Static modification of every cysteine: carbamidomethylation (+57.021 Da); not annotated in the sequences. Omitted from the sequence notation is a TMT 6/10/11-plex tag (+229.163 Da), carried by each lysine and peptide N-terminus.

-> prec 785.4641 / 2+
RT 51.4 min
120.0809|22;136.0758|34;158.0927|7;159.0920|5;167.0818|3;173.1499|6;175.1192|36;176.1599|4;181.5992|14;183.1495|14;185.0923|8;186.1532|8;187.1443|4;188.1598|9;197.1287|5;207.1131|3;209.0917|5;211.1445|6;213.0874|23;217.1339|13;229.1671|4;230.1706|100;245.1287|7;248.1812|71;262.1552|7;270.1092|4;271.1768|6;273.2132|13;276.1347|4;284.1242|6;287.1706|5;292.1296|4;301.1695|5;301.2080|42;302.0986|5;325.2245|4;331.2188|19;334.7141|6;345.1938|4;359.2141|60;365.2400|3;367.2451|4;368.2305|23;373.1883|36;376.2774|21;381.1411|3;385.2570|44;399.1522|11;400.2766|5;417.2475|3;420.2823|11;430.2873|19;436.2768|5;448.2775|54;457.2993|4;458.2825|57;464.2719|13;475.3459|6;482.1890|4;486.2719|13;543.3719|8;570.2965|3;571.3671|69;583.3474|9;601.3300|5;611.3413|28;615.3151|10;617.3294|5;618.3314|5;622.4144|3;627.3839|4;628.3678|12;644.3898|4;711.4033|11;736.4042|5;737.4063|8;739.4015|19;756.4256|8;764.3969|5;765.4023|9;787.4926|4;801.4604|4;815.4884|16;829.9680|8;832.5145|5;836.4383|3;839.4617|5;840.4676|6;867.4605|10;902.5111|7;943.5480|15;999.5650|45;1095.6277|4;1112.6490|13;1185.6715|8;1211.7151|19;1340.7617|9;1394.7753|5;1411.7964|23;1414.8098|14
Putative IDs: {"EVLPFQLEPIR": "confident"}
Modified residues: only the fixed ones
Chemical formula: C71[13C]4H121N16[15N]O19
Theoretical neutral mass: 1568.9129 Da
Precursor error: +0.5 ppm
Matched intensity: 48%
Cleavages seen: 8 of 10
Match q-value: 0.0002
Taxon: Rattus norvegicus
Precursor neutral mass: 1568.914 Da
Assignments:
175.1192	y1
385.2570	y3
627.3839	y5
902.5111	y7
999.5650	y8
1112.6490	y9
1211.7151	y10
359.2141	b1
458.2825	b2
571.3671	b3
815.4884	b5
943.5480	b6
1185.6715	b8
158.0927	y1-NH3
271.1768	y2-NH3
367.2451	y3-H2O
368.2305	y3-NH3
1095.6277	y9-NH3
331.2188	a1
430.2873	a2
543.3719	a3
787.4926	a5
373.1883	int. PFQ
486.2719	int. LPFQ
615.3151	int. PFQLE
120.0809	Imm-F
230.1706	intact tag

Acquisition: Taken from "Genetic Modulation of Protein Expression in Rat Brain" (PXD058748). This sample is of Rattus norvegicus origin. The sample: material: whole brain. Protease for the digest: trypsin. Spectra were recorded on Orbitrap Fusion using HCD fragmentation.